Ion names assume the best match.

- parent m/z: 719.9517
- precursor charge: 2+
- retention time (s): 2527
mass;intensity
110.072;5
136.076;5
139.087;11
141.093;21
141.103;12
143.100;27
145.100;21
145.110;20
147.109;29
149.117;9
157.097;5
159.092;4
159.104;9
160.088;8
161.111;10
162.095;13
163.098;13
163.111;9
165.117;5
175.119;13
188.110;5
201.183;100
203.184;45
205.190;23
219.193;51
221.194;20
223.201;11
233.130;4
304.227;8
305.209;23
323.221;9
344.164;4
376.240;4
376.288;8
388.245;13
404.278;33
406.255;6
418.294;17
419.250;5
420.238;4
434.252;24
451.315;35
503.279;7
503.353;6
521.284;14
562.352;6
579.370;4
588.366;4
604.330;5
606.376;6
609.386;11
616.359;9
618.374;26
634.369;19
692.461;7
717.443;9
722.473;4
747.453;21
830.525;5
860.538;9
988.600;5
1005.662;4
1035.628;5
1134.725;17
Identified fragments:
m/z 451.315: y1 +K(itraq8)
m/z 579.370: y2 +Q
m/z 692.461: y3 +L
m/z 1005.662: y6 +SLL
m/z 434.252: b1 +(itraq8)-E
m/z 521.284: b2 +S
m/z 634.369: b3 +L
m/z 747.453: b4 +L
m/z 860.538: b5 +L
m/z 988.600: b6 +Q
m/z 562.352: y2-NH3
m/z 503.279: b2-H2O
m/z 616.359: b3-H2O
m/z 406.255: a1
m/z 606.376: a3
m/z 305.209: whole tag
Best hit: (itraq8)-ESLLLQK(itraq8)
Probability: 90%
Other candidates: -
Monoisotopic mass: 1437.9016 Da; Matched intensity: 22%; Backbone bonds with an ion: 6 of 6; Order not shown by the fragments: none
Probably co-isolated: (itraq8)-VVDVIGTK(itraq8) [z=2] - y3 609.386, b3 618.374, b4 717.443, y4 722.473, b5 830.525, y7 1035.628

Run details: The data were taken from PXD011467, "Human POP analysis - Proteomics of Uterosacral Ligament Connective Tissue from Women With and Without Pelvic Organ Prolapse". In terms of species, the sample is from Homo sapiens. Sample conditions: material: uterosacral ligament connective tissue. Digestion protease: trypsin. Recorded on Q Exactive.